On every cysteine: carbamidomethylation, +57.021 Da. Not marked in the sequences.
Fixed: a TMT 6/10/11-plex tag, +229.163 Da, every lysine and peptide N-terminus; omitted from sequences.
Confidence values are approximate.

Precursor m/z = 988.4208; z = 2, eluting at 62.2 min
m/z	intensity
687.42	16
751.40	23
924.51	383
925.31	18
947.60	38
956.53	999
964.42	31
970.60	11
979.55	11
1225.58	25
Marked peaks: 924.51 [y9], 1225.58 [y12 +GPF], 751.40 [b5], 925.31 [y9 isotope]
Best match: M[+15.9949]GGMEGPFGGGM[+15.9949]ENMGR
Conf.: 0.20
Other contenders: M[+15.9949]GGMEGPFGGGMENM[+15.9949]GR [0.15]; MGGM[+15.9949]EGPFGGGM[+15.9949]ENMGR [0.10]; MGGM[+15.9949]EGPFGGGMENM[+15.9949]GR [0.10]
Measured neutral mass: 1974.827 Da

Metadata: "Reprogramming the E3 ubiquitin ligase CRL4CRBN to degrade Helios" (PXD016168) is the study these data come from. Sample organism: Homo sapiens. Recorded for this sample: run type: fraction series; strain: Jurkat; material: cells; health: T-cell acute lymphoblastic leukemia cell line; time: 4 hours; tmt channels: vehicle (DMSO) x3, ALV1 1 µM, ALV2 1 µM; fraction: 12. Proteins were subjected to digestion with trypsin. MS instrument: Orbitrap Fusion Lumos | fragmentation: CID. Fragment tolerance: 0.5 m/z.